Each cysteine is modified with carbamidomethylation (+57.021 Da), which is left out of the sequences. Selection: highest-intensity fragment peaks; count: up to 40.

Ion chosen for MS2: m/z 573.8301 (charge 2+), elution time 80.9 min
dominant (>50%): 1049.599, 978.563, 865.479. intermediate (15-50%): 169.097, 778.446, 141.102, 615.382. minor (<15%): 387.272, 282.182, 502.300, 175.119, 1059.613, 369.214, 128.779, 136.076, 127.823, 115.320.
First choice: PALSYLDIVR
Probability: 0.99
Mods: none
Chemical formula: C53H87N13O15
Calculated mass: 1145.6445 Da
Precursor mass error: +1.0 ppm
Matched intensity: 98%
Measured neutral mass: 1145.646 Da
Identified fragments: y1+ at 175.119, y3+ at 387.272, y4+ at 502.300, y5+ at 615.382, y6+ at 778.446, y7+ at 865.479, y8+ at 978.563, y9+ at 1049.599, b2+ at 169.097, b3+ at 282.182, b4+ at 369.214, a2+ at 141.102, immonium Y at 136.076

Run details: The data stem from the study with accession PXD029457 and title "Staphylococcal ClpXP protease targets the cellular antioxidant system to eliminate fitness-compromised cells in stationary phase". The biological source of the sample is Staphylococcus aureus. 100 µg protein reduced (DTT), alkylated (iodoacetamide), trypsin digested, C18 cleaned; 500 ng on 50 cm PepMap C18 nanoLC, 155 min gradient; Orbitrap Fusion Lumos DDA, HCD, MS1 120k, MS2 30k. Protein digestion was performed with trypsin. Instrument used: Orbitrap Fusion Lumos.